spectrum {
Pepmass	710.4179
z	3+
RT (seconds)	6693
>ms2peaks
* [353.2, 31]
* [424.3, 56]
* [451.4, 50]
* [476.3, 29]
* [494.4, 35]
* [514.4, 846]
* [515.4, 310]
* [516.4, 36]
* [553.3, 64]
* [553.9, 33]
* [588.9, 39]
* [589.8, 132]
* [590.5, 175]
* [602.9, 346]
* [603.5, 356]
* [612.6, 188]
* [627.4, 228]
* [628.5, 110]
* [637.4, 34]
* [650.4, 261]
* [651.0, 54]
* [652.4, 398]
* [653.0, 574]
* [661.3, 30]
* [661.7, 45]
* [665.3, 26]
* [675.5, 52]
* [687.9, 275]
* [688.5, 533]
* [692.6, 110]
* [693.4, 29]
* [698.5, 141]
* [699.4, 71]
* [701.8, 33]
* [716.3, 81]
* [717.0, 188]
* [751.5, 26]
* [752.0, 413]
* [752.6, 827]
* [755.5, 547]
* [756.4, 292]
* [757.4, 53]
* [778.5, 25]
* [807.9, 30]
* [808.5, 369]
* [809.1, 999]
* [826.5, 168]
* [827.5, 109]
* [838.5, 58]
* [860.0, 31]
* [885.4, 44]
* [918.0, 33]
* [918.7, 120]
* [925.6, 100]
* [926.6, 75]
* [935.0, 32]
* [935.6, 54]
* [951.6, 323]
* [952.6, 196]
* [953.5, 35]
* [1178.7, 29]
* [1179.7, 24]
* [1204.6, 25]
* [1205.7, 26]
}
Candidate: [+304.2071]-GTLFDLPGVVAGALPELR
Match confidence: 90%
Formula: C92[13C]7H162N22[15N]2O27; Precursor error: +4.8 ppm; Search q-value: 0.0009; Source protein: O-methyltransferase (KY5_6672c, A0A291QIR9); Residues: 203-220; Precursor neutral mass: 2128.232 Da; Stretches of unproven order: G1-D5, P7-V9, P15-R18
Marked peaks: 514.4 -> y(4) | 627.4 -> y(5) | 698.5 -> y(6) | 755.5 -> y(7) | 826.5 -> y(8) | 925.6 -> y(9) | 1178.7 -> y(12) | 589.8 -> y(12)++ | 838.5 -> b(5) | 951.6 -> b(6) | 1204.6 -> b(9) | 602.9 -> b(9)++ | 652.4 -> b(10)++ | 687.9 -> b(11)++ | 716.3 -> b(12)++ | 752.0 -> b(13)++ | 808.5 -> b(14)++ | 515.4 -> y(4) isotope | 628.5 -> y(5) isotope | 699.4 -> y(6) isotope | 756.4 -> y(7) isotope | 827.5 -> y(8) isotope | 926.6 -> y(9) isotope | 952.6 -> b(6) isotope | 1179.7 -> y(12) isotope

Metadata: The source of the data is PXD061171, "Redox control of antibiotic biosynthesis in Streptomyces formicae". The sample derives from Streptomyces formicae. Digestion: trypsin. The peptide ions were fragmented by CID; the mass spectrometer was Orbitrap Eclipse. MS2 resolution: low (0.5 m/z tolerance).